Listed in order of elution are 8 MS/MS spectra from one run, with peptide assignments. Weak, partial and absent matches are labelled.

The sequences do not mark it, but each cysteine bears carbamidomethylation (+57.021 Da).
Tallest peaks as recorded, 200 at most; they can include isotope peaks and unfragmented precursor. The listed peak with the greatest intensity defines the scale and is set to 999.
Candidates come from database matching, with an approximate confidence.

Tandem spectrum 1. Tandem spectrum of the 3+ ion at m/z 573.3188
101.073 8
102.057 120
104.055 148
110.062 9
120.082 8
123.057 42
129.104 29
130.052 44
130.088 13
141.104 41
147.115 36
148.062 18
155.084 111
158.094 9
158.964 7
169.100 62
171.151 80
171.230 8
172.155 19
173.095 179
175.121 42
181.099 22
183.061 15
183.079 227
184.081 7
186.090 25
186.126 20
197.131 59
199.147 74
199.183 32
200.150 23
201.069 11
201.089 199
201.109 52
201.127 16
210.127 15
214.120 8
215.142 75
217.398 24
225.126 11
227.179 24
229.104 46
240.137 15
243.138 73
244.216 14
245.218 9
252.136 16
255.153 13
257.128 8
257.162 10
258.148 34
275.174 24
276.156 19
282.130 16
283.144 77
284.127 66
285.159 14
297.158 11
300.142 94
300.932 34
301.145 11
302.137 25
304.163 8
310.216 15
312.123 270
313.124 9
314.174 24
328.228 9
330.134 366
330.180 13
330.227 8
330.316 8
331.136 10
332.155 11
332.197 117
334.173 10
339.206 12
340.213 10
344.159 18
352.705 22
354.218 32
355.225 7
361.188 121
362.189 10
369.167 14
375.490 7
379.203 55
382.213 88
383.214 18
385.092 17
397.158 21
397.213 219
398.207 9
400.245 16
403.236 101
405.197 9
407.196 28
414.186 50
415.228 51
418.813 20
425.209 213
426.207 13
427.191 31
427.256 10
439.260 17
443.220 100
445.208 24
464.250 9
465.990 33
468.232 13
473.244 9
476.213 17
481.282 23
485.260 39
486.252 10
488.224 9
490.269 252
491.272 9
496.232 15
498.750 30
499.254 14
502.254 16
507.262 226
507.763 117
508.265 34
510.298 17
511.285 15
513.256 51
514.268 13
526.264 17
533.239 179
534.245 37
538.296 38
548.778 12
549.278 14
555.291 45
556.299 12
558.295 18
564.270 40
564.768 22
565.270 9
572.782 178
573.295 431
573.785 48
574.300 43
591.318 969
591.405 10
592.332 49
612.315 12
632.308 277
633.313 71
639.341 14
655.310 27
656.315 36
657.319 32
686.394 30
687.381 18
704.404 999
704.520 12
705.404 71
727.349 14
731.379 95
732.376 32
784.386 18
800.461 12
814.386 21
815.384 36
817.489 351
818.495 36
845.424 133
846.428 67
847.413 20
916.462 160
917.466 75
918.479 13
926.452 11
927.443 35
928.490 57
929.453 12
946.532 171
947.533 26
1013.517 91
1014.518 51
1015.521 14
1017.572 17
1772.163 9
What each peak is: no ion series assigned
Best match: no reliable match

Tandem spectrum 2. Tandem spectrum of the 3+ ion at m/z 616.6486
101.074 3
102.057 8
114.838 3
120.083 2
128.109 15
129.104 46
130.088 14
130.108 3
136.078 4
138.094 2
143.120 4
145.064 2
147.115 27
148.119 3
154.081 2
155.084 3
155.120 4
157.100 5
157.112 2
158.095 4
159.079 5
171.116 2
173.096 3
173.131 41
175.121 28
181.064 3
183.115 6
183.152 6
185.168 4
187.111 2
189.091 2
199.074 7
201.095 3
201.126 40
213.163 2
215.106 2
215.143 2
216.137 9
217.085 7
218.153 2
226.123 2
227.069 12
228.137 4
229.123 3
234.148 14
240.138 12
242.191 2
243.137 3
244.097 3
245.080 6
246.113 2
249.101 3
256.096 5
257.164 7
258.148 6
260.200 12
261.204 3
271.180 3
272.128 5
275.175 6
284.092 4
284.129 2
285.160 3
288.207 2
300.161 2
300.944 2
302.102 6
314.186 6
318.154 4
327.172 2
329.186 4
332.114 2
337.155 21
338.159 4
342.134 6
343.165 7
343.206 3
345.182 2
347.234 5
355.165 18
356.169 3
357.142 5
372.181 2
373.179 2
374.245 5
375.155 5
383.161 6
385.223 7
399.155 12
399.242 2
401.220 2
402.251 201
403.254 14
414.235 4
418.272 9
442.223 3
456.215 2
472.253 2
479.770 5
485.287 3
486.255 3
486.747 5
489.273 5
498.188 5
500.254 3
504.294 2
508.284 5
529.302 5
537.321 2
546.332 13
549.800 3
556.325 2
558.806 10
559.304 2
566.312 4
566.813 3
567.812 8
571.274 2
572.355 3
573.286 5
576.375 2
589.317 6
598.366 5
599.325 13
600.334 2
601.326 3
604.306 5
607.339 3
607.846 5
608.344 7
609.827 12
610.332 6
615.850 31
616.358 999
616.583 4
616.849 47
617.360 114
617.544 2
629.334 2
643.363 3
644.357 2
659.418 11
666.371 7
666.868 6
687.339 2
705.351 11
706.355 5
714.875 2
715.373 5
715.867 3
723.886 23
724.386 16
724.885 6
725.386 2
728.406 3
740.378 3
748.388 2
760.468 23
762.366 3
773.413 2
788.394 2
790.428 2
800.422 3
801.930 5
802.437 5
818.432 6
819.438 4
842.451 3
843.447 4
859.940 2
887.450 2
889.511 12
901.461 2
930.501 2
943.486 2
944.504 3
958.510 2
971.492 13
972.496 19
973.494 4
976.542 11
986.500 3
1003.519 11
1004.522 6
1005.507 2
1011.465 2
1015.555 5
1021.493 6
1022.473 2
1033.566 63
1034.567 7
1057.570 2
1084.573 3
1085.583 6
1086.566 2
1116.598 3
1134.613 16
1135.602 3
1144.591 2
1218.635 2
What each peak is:
147.115: y1
275.175: y2
374.245: y3
489.273: y4
604.306: y5
705.351: y6
818.432: y7
1003.519: y9
566.312: y10++
609.827: y11++
666.371: y12++
723.886: y13++
773.413: y14++
801.930: y15++
245.080: b2
302.102: b3
129.104: y1-H2O
130.088: y1-NH3
257.164: y2-H2O
258.148: y2-NH3
687.339: y6-H2O
800.422: y7-H2O
986.500: y9-NH3
714.875: y13-H2O++
715.373: y13-NH3++
227.069: b2-H2O
284.092: b3-H2O
383.161: b4-H2O
498.188: b5-H2O
102.057: a1
217.085: a2
101.074: Q immonium
130.108: y1-H2O 13C
148.119: y1 13C
566.813: y10++ 13C
610.332: y11++ 13C
666.868: y12++ 13C
706.355: y6 13C
724.386: y13++ 13C
724.885: y13++ 13C2
725.386: y13++ 13C3
802.437: y15++ 13C
819.438: y7 13C
1004.522: y9 13C
Best match: EDGVDLSKGQLTDDVQK isolated at M+1
Reliability: high
Alternatives: none in contention
Intensity explained: 13% | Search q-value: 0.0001 | Order not fixed by the main ion series: E1-D2, G9-Q10

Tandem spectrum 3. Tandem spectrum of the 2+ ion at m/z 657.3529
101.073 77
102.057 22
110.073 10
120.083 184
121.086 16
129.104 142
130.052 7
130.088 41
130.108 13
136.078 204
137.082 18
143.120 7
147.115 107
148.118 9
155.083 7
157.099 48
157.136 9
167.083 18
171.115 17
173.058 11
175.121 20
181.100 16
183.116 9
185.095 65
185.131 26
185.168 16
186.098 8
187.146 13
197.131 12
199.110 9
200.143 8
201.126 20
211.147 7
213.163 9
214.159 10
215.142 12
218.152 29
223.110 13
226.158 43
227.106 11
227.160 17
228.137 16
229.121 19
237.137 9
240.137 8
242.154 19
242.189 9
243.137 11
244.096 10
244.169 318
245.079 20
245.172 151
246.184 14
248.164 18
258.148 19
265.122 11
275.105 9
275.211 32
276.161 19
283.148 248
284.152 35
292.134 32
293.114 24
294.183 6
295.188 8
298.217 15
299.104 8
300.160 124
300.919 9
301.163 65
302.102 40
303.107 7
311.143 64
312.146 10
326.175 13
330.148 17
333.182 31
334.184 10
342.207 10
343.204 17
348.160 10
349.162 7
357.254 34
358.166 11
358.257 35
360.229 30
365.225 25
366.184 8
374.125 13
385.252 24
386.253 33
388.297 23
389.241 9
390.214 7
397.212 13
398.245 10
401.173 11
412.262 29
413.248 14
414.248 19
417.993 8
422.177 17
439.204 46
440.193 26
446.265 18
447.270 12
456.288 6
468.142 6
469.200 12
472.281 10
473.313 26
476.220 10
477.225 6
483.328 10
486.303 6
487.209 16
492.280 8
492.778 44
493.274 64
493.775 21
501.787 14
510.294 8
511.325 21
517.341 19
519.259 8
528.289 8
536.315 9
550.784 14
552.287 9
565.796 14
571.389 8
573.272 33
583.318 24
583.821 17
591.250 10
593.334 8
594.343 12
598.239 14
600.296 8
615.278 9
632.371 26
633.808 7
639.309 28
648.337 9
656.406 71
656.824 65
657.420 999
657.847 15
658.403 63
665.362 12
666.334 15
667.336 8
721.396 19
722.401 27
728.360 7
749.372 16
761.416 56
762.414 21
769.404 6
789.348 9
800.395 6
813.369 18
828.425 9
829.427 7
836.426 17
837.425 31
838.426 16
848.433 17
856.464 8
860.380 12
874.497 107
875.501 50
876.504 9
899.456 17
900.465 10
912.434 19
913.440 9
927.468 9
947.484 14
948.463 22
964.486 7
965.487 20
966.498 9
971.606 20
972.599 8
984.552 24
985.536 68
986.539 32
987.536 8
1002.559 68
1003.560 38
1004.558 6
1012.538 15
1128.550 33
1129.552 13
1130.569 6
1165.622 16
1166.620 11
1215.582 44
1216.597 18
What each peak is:
147.115: y1
275.211: y2
388.297: y3
517.341: y4
632.371: y5
761.416: y6
874.497: y7
1002.559: y8
501.787: y8++
1165.622: y9
583.318: y9++
311.143: b2
439.204: b3
552.287: b4
129.104: y1-H2O
130.088: y1-NH3
984.552: y8-H2O
985.536: y8-NH3
492.778: y8-H2O++
493.274: y8-NH3++
422.177: b3-NH3
283.148: a2
648.337: precursor-NH3++
358.166: int. LED
374.125: int. EDE
487.209: int. LEDE
101.073: Q immonium
102.057: E immonium
120.083: F immonium
136.078: Y immonium
121.086: F immonium 13C
130.108: y1-H2O 13C
137.082: Y immonium 13C
148.118: y1 13C
284.152: a2 13C
312.146: b2 13C
493.775: y8-NH3++ 13C
583.821: y9++ 13C
762.414: y6 13C
875.501: y7 13C
876.504: y7 13C2
986.539: y8-NH3 13C
987.536: y8-NH3 13C2
1003.560: y8 13C
1004.558: y8 13C2
1166.620: y9 13C
Best match: FYQLEDELKK isolated at M+1
Reliability: high
Alternatives: none in contention
Intensity explained: 34% | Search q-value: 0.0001 | Species: Carnobacterium divergens | Order not fixed by the main ion series: none

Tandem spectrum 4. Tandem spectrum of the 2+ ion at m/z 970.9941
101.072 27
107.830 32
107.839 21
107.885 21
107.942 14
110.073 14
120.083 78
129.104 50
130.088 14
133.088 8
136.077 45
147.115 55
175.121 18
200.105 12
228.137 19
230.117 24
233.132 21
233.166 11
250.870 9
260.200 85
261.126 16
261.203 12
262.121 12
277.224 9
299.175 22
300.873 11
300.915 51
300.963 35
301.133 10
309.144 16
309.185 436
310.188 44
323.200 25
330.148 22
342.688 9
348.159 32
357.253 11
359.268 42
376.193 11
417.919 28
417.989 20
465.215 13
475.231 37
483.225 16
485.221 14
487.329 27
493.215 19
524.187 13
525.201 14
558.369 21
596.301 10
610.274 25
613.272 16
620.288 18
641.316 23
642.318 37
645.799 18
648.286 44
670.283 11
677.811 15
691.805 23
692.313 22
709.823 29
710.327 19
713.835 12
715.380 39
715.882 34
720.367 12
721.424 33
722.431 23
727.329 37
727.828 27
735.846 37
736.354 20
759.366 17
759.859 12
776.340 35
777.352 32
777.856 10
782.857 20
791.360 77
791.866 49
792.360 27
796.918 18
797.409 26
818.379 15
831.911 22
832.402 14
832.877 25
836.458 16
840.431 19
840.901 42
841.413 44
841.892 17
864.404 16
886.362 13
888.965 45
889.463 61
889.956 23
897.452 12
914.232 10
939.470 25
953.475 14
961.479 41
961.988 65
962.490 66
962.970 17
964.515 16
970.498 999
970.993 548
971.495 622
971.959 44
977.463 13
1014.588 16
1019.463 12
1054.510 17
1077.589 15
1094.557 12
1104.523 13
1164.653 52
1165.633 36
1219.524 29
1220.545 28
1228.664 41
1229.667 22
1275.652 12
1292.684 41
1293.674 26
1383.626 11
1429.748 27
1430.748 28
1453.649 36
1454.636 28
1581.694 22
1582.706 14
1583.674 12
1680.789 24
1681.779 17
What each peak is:
147.115: y1
260.200: y2
359.268: y3
487.329: y4
558.369: y5
721.424: y6
836.458: y7
964.515: y8
1077.589: y9
1164.653: y10
1292.684: y11
1429.748: y12
715.380: y12++
796.918: y13++
840.431: y14++
888.965: y15++
261.126: b2
348.159: b3
648.286: b5
776.340: b6
1104.523: b9
1219.524: b10
610.274: b10++
691.805: b11++
1453.649: b12
727.329: b12++
1581.694: b13
791.360: b13++
1680.789: b14
840.901: b14++
897.452: b15++
129.104: y1-H2O
130.088: y1-NH3
1275.652: y11-NH3
831.911: y14-NH3++
330.148: b3-H2O
493.215: b4-H2O
782.857: b13-NH3++
233.132: a2
620.288: a5
961.479: precursor-H2O++
961.988: precursor-NH3++
299.175: int. AQV
485.221: int. PSYH
101.072: Q immonium
110.073: H immonium
136.077: Y immonium
261.203: y2 13C
692.313: b11++ 13C
715.882: y12++ 13C
722.431: y6 13C
727.828: b12++ 13C
791.866: b13++ 13C
889.463: y15++ 13C
962.490: precursor-NH3++ 13C
1430.748: y12 13C
1582.706: b13 13C
1681.779: b14 13C
Best match: YPSYHQSLQDYAQVIK isolated at M+1
Reliability: high
Alternatives: none in contention
Intensity explained: 30% | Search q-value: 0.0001 | Order not fixed by the main ion series: none

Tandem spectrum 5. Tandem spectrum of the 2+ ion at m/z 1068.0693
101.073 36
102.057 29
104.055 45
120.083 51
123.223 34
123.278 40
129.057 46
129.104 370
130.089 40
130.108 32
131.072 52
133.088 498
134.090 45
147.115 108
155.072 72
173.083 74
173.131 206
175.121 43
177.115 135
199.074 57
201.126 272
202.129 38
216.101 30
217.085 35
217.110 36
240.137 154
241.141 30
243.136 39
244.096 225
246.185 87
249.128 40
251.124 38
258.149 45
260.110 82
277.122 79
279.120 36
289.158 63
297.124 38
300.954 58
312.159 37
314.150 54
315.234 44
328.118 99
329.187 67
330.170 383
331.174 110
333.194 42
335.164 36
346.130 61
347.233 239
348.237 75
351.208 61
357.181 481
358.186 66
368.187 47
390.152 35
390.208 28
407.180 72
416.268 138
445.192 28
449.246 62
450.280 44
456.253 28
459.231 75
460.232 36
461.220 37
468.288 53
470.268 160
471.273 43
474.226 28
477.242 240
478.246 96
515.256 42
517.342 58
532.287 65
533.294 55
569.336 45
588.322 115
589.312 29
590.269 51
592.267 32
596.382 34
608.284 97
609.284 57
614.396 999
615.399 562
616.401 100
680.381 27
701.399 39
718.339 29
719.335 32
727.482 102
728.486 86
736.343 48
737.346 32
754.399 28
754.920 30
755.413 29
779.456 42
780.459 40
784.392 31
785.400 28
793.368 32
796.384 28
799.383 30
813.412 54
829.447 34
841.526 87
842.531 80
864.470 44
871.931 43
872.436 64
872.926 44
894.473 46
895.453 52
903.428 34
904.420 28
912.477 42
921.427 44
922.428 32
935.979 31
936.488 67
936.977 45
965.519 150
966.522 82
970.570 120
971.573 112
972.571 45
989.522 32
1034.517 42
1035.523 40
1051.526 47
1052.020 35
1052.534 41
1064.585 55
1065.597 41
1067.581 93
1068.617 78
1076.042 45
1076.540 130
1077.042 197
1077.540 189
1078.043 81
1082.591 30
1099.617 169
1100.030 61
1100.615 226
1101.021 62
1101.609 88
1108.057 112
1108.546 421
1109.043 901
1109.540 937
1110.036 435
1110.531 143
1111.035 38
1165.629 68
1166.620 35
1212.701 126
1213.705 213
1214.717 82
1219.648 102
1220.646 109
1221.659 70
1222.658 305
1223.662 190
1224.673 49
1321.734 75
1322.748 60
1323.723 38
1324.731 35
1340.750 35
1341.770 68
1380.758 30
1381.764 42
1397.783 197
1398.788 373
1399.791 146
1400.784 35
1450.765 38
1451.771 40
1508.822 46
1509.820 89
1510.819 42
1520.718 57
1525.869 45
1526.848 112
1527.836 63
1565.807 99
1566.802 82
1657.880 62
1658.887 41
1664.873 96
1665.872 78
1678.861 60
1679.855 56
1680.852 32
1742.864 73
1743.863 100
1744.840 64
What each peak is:
147.115: y1
246.185: y2
347.233: y3
517.342: y5
614.396: y6
727.482: y7
841.526: y8
970.570: y9
1099.617: y10
1212.701: y11
1340.750: y12
1397.783: y13
201.126: b2
330.170: b3
477.242: b4
608.284: b5
736.343: b6
793.368: b7
921.427: b8
1034.517: b9
129.104: y1-H2O
130.089: y1-NH3
596.382: y6-H2O
1082.591: y10-NH3
1323.723: y12-NH3
1380.758: y13-NH3
1508.822: y14-NH3
312.159: b3-H2O
459.231: b4-H2O
590.269: b5-H2O
718.339: b6-H2O
173.131: a2
449.246: a4
314.150: int. QGQ
357.181: int. ENL
390.208: int. LEF
407.180: int. FMQ
445.192: int. MQGQ
468.288: int. PGLTV
101.073: Q immonium
102.057: E immonium
104.055: M immonium
120.083: F immonium
130.108: y1-H2O 13C
202.129: b2 13C
331.174: b3 13C
348.237: y3 13C
358.186: int. ENL 13C
460.232: b4-H2O 13C
478.246: b4 13C
609.284: b5 13C
615.399: y6 13C
616.401: y6 13C2
728.486: y7 13C
737.346: b6 13C
842.531: y8 13C
922.428: b8 13C
971.573: y9 13C
972.571: y9 13C2
1035.523: b9 13C
1100.615: y10 13C
1101.609: y10 13C2
1213.705: y11 13C
1214.717: y11 13C2
1324.731: y12-NH3 13C
1381.764: y13-NH3 13C
1398.788: y13 13C
1399.791: y13 13C2
1400.784: y13 13C3
1509.820: y14-NH3 13C
1510.819: y14-NH3 13C2
Best match: SLEFMQGQLEENLPGLTVK isolated at M+2
Reliability: high
Alternatives: none in contention
Intensity explained: 43% | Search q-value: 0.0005 | Order not fixed by the main ion series: S1-L2, G15-L16

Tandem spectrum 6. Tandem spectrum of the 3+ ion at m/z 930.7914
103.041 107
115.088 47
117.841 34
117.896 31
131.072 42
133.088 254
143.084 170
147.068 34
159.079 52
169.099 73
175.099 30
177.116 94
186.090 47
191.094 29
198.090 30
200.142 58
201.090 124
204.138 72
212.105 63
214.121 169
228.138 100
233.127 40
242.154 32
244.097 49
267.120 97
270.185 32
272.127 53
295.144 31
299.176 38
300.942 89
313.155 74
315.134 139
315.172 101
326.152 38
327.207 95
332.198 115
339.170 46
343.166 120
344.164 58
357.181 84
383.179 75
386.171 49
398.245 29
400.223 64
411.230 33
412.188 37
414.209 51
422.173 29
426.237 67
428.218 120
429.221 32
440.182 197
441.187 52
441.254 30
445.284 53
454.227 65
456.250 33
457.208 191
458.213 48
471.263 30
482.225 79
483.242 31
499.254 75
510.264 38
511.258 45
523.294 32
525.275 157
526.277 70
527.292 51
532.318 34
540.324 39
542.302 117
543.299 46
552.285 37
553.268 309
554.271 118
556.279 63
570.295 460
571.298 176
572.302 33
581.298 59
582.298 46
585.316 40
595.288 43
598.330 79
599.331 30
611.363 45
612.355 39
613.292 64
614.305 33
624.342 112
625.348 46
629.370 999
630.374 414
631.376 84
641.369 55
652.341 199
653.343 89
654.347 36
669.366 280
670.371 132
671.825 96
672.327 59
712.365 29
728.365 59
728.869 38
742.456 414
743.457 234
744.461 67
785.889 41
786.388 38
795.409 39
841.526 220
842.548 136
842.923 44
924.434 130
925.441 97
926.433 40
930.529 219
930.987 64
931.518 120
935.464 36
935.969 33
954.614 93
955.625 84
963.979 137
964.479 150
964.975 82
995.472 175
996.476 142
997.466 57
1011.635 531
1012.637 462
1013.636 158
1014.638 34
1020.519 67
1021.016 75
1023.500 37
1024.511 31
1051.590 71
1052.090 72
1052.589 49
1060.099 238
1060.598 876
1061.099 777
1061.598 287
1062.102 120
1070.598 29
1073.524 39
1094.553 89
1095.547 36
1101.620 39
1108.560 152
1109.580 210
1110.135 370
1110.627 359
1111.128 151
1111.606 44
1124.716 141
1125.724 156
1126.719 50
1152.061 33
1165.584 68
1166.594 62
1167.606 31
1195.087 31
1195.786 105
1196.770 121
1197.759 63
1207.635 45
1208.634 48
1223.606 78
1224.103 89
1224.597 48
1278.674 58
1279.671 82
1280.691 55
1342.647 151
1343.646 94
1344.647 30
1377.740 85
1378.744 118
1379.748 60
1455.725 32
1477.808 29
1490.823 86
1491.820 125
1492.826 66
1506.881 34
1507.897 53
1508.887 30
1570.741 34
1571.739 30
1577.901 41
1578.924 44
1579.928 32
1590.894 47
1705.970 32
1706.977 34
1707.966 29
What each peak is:
795.409: y6
1342.647: y11
671.825: y11++
1455.725: y12
728.365: y12++
1570.741: y13
785.889: y13++
935.464: y15++
963.979: y16++
1020.519: y17++
1195.087: y20++
1223.606: y21++
159.079: b2
344.164: b4
198.090: b3-H2O
326.152: b4-H2O
672.327: y11++ 13C
728.869: y12++ 13C
786.388: y13++ 13C
935.969: y15++ 13C
964.479: y16++ 13C
964.975: y16++ 13C2
1021.016: y17++ 13C
1224.103: y21++ 13C
1224.597: y21++ 13C2
1343.646: y11 13C
1344.647: y11 13C2
1571.739: y13 13C
Best match: GTGQGSDFLGWIDLPTAYDKEEFSR isolated at M+1
Reliability: low
Alternatives: none in contention

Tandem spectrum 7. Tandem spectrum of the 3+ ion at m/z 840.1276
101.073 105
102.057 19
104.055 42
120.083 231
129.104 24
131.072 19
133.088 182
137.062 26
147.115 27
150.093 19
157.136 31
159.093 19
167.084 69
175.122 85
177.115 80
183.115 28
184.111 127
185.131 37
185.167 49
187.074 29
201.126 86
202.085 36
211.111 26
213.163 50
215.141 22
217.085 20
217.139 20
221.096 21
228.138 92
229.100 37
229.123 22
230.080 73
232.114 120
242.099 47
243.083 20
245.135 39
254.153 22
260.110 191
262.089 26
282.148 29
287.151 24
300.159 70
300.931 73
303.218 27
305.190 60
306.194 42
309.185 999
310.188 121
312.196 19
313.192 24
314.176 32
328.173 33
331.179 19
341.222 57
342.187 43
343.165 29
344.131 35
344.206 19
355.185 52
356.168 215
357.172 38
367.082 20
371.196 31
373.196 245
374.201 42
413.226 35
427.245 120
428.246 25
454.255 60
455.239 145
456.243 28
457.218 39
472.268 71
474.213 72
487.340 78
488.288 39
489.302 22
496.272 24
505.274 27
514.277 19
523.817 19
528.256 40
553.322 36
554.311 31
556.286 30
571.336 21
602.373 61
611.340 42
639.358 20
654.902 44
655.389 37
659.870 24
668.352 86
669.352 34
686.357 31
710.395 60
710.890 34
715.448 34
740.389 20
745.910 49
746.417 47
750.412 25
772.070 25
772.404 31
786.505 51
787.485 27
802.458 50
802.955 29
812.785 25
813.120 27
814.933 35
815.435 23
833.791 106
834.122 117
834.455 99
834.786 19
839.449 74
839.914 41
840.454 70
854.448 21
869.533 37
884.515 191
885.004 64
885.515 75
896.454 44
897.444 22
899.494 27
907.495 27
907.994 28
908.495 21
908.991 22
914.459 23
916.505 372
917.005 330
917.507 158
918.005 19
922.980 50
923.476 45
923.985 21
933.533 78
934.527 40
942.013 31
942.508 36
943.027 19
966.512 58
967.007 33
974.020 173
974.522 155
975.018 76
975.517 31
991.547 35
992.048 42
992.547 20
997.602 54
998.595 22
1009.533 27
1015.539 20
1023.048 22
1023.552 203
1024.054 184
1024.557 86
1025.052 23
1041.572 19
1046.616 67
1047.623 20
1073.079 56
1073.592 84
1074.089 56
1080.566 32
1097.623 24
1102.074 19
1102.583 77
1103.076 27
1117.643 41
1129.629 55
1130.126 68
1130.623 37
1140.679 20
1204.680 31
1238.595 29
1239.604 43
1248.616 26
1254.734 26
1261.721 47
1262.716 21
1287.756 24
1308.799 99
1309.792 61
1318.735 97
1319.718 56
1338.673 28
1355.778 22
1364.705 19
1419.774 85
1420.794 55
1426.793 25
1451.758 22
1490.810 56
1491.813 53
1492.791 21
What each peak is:
175.122: y1
303.218: y2
487.340: y4
602.373: y5
715.448: y6
786.505: y7
933.533: y8
1046.616: y9
523.817: y9++
1117.643: y10
1204.680: y11
1261.721: y12
1318.735: y13
659.870: y13++
1419.774: y14
710.395: y14++
1490.810: y15
745.910: y15++
802.458: y16++
916.505: y18++
974.020: y19++
1023.552: y20++
1073.079: y21++
1129.629: y22++
260.110: b2
373.196: b3
472.268: b4
571.336: b5
686.357: b6
914.459: b8
869.533: y8-CH4SO
1254.734: y13-CH4SO
1355.778: y14-CH4SO
907.495: y18-H2O++
942.013: y19-CH4SO++
991.547: y20-CH4SO++
242.099: b2-H2O
243.083: b2-NH3
355.185: b3-H2O
356.168: b3-NH3
454.255: b4-H2O
455.239: b4-NH3
553.322: b5-H2O
554.311: b5-NH3
668.352: b6-H2O
896.454: b8-H2O
897.444: b8-NH3
1009.533: b9-H2O
1080.566: b10-H2O
101.073: a1
232.114: a2
833.791: precursor-H2O+++
157.136: int. LA-CO
185.131: int. LA
185.167: int. LV-CO
187.074: int. DA
201.126: int. ID-CO
202.085: int. GGS
213.163: int. LV
217.139: int. ML-CO
229.123: int. ID
245.135: int. ML
300.159: int. AID
314.176: int. VVD
342.187: int. PML
344.131: int. DPM
344.206: int. MLV
371.196: int. AIDA
413.226: int. PMLA
457.218: int. DPML
514.277: int. PMLAT
104.055: M immonium
357.172: b3-NH3 13C
374.201: b3 13C
456.243: b4-NH3 13C
669.352: b6-H2O 13C
710.890: y14++ 13C
746.417: y15++ 13C
802.955: y16++ 13C
834.122: precursor-H2O+++ 13C
834.455: precursor-H2O+++ 13C2
834.786: precursor-H2O+++ 13C3
907.994: y18-H2O++ 13C
908.495: y18-H2O++ 13C2
908.991: y18-H2O++ 13C3
917.005: y18++ 13C
917.507: y18++ 13C2
918.005: y18++ 13C3
942.508: y19-CH4SO++ 13C
974.522: y19++ 13C
975.018: y19++ 13C2
975.517: y19++ 13C3
992.048: y20-CH4SO++ 13C
992.547: y20-CH4SO++ 13C2
1024.054: y20++ 13C
1024.557: y20++ 13C2
1025.052: y20++ 13C3
1047.623: y9 13C
1130.126: y22++ 13C
1130.623: y22++ 13C2
1262.716: y12 13C
1491.813: y15 13C
Best match: QMLVVDPMLATGGSAIM(ox)AIDALKR isolated at M+1
Reliability: high
Alternatives: none in contention
Intensity explained: 55% | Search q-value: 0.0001 | Species: Carnobacterium divergens | Order not fixed by the main ion series: Q1-M2, P7-M8, A21-L22

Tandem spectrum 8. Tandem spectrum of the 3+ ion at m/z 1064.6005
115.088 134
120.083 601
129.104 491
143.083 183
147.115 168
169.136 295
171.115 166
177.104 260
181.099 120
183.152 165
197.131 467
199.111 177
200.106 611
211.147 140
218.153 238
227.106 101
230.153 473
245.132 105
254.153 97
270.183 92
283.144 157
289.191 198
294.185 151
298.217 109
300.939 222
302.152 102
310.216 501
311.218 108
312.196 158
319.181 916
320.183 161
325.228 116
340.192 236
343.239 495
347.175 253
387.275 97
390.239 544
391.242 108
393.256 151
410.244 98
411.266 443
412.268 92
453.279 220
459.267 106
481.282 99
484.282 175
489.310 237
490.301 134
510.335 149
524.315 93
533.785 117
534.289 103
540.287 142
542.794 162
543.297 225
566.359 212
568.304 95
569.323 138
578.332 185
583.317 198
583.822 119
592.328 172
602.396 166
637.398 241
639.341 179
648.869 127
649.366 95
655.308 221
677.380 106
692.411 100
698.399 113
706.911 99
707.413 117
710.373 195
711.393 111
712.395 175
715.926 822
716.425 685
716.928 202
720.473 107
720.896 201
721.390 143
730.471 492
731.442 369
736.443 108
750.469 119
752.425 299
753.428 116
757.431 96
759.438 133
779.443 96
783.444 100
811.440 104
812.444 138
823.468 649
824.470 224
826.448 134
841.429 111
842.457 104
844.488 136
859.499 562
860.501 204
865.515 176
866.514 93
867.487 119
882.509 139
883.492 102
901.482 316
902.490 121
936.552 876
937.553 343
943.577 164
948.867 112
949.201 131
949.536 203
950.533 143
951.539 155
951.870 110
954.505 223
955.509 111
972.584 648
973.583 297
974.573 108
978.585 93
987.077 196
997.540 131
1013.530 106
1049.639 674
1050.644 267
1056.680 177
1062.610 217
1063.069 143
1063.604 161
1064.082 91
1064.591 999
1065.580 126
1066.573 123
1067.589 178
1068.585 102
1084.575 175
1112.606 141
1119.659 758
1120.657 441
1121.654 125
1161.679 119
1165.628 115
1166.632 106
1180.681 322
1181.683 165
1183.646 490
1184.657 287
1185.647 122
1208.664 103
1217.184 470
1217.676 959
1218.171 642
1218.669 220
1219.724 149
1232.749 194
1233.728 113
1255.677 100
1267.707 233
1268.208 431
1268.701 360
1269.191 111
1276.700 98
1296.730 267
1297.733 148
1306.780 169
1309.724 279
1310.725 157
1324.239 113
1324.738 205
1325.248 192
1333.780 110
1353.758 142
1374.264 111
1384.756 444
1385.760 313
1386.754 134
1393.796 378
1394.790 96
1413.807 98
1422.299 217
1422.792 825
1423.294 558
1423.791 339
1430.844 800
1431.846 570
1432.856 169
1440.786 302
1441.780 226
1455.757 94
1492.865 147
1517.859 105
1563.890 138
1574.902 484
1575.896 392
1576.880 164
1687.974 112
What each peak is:
147.115: y1
490.301: y4
1062.610: y9
1161.679: y10
1276.700: y11
826.448: y14++
1013.530: y18++
1112.606: y20++
1217.676: y22++
1268.208: y23++
1324.738: y24++
1374.264: y25++
1422.792: y26++
143.083: b2
200.106: b3
347.175: b4
543.297: b6
757.431: b8
129.104: y1-H2O
954.505: y17-NH3++
1208.664: y22-H2O++
1413.807: y26-H2O++
115.088: a2
319.181: a4
120.083: F immonium
320.183: a4 13C
1063.604: y9 13C
1218.171: y22++ 13C
1218.669: y22++ 13C2
1268.701: y23++ 13C
1325.248: y24++ 13C
1423.294: y26++ 13C
1423.791: y26++ 13C2
Best match: AAGFPVITPIVVTN(deam)SADFLDVLTTEKTELK isolated at M+1
Reliability: low
Alternatives: AAGFPVITPIVVTNSADFLDVLTTEKTELK isolated at M+2 - low
Species: Carnobacterium divergens

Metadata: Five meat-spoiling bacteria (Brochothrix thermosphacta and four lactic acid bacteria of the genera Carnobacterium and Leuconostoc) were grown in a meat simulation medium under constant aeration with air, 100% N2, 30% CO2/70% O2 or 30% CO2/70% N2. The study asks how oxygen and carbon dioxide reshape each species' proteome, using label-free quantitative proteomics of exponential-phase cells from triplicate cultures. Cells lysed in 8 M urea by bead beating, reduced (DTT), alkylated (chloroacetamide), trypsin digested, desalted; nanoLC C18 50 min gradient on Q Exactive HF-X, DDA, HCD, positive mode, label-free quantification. Recorded for this sample: material: bacterial cells; medium: meat simulation medium; time: exponential growth phase. The enzyme used for digestion was trypsin. How were the spectra acquired? On Q Exactive HF-X, using HCD.